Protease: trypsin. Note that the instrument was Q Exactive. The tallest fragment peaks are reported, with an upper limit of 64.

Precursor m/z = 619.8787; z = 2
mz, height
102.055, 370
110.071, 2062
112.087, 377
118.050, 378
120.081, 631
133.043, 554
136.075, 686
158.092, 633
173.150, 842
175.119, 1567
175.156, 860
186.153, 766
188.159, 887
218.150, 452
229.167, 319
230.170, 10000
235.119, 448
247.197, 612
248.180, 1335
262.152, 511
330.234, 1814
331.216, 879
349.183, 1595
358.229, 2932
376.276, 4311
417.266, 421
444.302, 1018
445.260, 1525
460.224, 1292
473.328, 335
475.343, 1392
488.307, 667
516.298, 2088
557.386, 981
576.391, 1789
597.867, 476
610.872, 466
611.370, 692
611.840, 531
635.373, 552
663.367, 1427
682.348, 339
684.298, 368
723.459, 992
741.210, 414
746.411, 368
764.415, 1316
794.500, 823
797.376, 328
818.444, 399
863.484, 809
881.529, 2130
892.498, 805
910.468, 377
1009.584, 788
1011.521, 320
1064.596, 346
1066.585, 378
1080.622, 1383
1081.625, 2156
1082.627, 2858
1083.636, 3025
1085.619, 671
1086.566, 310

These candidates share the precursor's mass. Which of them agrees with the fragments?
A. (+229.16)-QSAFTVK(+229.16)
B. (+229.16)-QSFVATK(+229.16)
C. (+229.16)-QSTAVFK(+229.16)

(+229.16)-QSAFTVK(+229.16), listed as A. Matched b and y ions per candidate: 12 for A, 6 for B and 6 for C.

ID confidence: 0.99
Interpreted peaks: F immonium 120.081, intact tag 230.170, a1 330.234, b1 358.229, y1 376.276, a2 417.266, b2 445.260, y2 475.343, a3 488.307, b3 516.298, y3 576.391, p-18(2+) 610.872, p-17(2+) 611.370, a4 635.373, b4 663.367, y4 723.459, b5-18 746.411, b5 764.415, y5 794.500, b6 863.484, y6 881.529